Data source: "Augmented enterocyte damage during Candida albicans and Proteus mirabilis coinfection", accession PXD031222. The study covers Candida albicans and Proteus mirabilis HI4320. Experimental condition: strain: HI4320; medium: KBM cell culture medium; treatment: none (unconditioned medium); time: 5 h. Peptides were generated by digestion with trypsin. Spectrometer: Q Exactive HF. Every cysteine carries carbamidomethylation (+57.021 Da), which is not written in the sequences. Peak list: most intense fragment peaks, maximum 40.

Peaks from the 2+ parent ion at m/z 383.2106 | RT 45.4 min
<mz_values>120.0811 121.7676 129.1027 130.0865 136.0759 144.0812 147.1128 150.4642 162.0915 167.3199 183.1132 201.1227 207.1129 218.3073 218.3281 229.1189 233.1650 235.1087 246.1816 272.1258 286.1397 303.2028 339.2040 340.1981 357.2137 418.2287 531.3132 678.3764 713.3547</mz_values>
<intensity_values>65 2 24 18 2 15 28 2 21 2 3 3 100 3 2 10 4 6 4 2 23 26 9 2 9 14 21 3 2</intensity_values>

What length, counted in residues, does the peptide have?
The peptide has 7 residues.

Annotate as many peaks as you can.
imm. F (120.0811); y1-H2O (129.1027); y1-NH3 (130.0865); y1 (147.1128); int LD-CO (201.1227); a2 (207.1129); int LD (229.1189); b2 (235.1087); y2 (246.1816); int DGV (272.1258); int LDG (286.1397); y3 (303.2028); y4 (418.2287); y5 (531.3132); y6 (678.3764)

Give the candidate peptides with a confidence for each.
SFLDGVK (0.99)

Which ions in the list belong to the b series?
b2.

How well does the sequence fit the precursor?
m/z (calc) = 383.2107; error = -0.3 ppm.